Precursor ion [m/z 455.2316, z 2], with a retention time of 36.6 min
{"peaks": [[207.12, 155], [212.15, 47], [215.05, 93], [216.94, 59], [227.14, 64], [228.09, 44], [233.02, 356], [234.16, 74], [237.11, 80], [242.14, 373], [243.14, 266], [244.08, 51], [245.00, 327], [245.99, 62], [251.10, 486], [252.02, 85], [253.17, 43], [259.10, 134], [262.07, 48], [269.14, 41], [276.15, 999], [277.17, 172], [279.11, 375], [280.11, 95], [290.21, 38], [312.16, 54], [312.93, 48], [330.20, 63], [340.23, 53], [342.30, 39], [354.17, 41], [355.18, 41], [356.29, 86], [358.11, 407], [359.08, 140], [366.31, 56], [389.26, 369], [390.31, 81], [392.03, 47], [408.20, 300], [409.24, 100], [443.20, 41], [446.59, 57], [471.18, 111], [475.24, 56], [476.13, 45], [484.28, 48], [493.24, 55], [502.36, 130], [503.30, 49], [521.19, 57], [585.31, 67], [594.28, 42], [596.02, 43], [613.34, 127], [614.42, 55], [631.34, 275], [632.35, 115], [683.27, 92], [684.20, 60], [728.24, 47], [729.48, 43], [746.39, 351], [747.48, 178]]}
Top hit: YDELLEK
Probability correct: 0.95
Not ruled out: none
Theoretical neutral mass: 908.4491 Da
Precursor error: -0.5 ppm
Matched intensity: 48%
Bond coverage: 5 of 6
Order taken from the database: E6-K7
Assigned peaks:
- a2, 251.10
- y2-17, 259.10
- y2, 276.15
- b2, 279.11
- y3, 389.26
- y3 M+1, 390.31
- b3, 408.20
- b3 M+1, 409.24
- y4-18, 484.28
- a4, 493.24
- y4, 502.36
- b4, 521.19
- y5-18, 613.34
- y5, 631.34
- y5 M+1, 632.35
- y6, 746.39
- y6 M+1, 747.48

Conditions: The sample was taken from Arabidopsis thaliana. Digestion enzyme: trypsin. MS/MS on Orbitrap Fusion, fragmentation by HCD. Fragment m/z values are accurate only to about 0.5.